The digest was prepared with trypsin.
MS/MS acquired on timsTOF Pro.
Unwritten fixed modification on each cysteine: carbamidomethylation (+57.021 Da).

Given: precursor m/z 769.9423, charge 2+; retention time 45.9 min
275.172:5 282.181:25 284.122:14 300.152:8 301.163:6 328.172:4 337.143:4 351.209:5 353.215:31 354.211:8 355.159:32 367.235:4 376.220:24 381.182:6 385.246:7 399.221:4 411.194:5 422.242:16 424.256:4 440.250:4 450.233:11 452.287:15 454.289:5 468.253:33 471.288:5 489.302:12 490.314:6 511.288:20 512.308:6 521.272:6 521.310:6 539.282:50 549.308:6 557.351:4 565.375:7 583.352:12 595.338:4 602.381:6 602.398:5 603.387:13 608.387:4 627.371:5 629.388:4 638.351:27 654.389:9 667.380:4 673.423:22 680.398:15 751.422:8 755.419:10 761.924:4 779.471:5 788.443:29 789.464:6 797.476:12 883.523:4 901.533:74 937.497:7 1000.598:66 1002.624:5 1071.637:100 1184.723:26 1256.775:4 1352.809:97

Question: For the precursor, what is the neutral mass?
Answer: 1537.870 Da, which is the difference m/z − 1.00728 multiplied by 2.

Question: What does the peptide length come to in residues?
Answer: 16 residues long.

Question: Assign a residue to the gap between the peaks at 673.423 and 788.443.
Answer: Measured gap 115.020 versus residue mass 115.027: a match to aspartate (D).

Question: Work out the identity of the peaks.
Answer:
275.17: y3
376.22: y4
489.30: y5
602.38: y6
673.42: y7
788.44: y8
901.53: y9
1000.60: y10
1071.64: y11
1184.72: y12
1352.81: y14
284.12: b3
355.16: b4
468.25: b5
539.28: b6
638.35: b7
751.42: b8
937.50: b10
471.29: y5-H2O
883.52: y9-H2O
450.23: b5-H2O
521.27: b6-H2O
440.25: a5
511.29: a6
282.18: int PAL
300.15: int LDA
353.22: int APAL
399.22: int AVLD
452.29: int PALAV

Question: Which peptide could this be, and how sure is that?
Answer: DAPALAVLDAILTAGK
Reliability: 99%

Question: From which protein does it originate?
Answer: Peptidase, M16 family (CCNA_03699, A0A0H3CC94), residues 301 to 316.